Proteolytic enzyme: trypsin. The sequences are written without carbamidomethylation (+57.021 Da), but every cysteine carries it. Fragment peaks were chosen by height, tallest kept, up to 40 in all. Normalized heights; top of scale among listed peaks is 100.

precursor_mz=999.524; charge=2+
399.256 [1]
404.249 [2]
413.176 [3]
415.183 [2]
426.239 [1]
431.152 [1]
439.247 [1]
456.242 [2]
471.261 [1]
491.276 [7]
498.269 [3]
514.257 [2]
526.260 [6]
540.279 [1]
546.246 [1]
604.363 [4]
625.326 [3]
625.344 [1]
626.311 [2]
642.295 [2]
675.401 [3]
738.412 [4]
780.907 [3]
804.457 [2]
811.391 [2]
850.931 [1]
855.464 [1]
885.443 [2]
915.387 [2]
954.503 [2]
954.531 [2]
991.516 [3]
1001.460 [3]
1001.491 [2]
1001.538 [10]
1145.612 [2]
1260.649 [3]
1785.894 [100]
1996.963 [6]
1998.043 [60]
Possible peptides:
1. LVPEWLDVNQEALSGTVK, very high
Modifications: none
Elemental formula: C90H144N22O29
Backbone bonds with an ion: 10 of 17
Residues whose order the peaks leave open: L1-V2, P3-E4, V8-Q10, G15-K18
What each peak is:
404.249,y4
491.276,y5
604.363,y6
675.401,y7
804.457,y8
1145.612,y11
1260.649,y12
1785.894,y16
439.247,b4
625.326,b5
738.412,b6
1998.043,prec
526.260,PEWL internal